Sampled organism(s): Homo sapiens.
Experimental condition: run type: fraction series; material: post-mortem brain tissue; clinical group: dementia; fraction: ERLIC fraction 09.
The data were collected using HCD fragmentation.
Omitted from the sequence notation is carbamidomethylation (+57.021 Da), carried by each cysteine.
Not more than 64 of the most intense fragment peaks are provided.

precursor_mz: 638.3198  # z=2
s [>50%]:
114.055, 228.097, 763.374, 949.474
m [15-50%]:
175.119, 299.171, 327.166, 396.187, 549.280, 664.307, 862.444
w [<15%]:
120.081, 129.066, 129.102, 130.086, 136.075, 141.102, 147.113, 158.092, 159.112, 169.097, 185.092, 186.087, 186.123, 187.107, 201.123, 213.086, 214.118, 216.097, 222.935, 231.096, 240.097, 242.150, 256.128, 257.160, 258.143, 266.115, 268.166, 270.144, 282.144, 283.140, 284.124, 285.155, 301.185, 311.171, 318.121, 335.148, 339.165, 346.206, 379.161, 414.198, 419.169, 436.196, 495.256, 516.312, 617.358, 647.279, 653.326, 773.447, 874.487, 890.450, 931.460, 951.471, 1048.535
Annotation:
m/z 114.06: b1
m/z 158.09: y1-NH3
m/z 159.11: internal VS-CO
m/z 169.10: internal VS-H2O
m/z 175.12: y1
m/z 186.12: internal NV-CO
m/z 187.11: internal VS
m/z 214.12: internal NV
m/z 228.10: b2
m/z 299.17: a3
m/z 318.12: y2-NH3
m/z 327.17: b3
m/z 335.15: y2
m/z 396.19: b4-H2O
m/z 414.20: b4
m/z 419.17: y3-NH3
m/z 436.20: y3
m/z 495.26: b5-H2O
m/z 549.28: y4
m/z 647.28: y5-NH3
m/z 664.31: y5
m/z 763.37: y6
m/z 862.44: y7
m/z 931.46: y8-H2O
m/z 949.47: y8
m/z 1048.54: y9
Call: [+42.0106]-ANVSVVDLTCR
Match confidence: confident
Also possible: nothing close
Modified residues: acetylation on the N-terminus; Formula: C52H90N16O19S; Intensity explained: 74%; Backbone bonds with an ion: 10 of 10; Observed mass: 1274.625 Da; Order not fixed by the main ion series: none